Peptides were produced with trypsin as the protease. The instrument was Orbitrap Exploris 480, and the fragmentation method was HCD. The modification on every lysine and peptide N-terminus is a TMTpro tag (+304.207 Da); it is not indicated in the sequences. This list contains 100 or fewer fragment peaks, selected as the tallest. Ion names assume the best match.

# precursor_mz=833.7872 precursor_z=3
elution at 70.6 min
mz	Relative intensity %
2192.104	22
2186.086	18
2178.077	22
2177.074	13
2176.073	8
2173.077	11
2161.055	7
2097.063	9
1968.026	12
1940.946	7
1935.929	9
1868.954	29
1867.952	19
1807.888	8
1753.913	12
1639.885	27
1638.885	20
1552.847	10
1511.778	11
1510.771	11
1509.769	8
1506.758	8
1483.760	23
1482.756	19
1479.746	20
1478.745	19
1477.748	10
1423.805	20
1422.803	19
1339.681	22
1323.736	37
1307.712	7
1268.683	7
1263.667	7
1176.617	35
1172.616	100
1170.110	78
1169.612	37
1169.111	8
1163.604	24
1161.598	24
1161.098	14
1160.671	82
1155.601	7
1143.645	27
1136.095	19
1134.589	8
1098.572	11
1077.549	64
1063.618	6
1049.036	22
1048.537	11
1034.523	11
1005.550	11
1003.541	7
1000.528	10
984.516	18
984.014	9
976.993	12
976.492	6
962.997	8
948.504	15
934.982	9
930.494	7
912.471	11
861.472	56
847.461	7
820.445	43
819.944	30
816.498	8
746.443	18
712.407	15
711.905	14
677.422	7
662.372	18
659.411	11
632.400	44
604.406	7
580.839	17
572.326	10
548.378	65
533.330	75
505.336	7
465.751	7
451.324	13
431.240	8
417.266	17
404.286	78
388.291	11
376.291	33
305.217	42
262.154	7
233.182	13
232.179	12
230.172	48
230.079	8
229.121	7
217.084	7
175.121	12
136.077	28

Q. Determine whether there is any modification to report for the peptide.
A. The answer is no.

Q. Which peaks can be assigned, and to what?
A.
ion	m/z
y7	1160.671
b1	404.286
b2	533.330
y2	548.378
b7	1077.549
b5	861.472
b3	632.400
y11 2+ 13C	820.445
cleaved tag	305.217
y8	1323.736
b8	1176.617
a1	376.291
y11 2+	819.944
y13 13C	1868.954
Y immonium	136.077
y7-NH3	1143.645
y11 13C	1639.885
b9	1339.681
y15 2+ 13C	1049.036
y9 13C	1423.805
y11	1638.885
y9	1422.803
y13	1867.952
b4	746.443
y14 2+ 13C	984.516
y8 2+	662.372
y4 2+	417.266
y7 2+	580.839
b6	948.504
y9 2+ 13C	712.407
y9 2+	711.905
y1	451.324
b14 2+ 13C	976.993
y12	1753.913
y15 2+	1048.537
y3-H2O	659.411
y7-NH3 2+	572.326
y14 2+	984.014
y4-NH3	816.498
int ND	230.079
b6-H2O	930.494
int SE	217.084
a3	604.406
int EV	229.121
y3	677.422
a2	505.336
y6	1063.618
b14 2+	976.492

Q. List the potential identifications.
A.
  VEVNDSEVYPTEREPK (firm, 99%)

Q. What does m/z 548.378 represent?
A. m/z 548.378: y2, the last 2 residues (PK), charge 1+.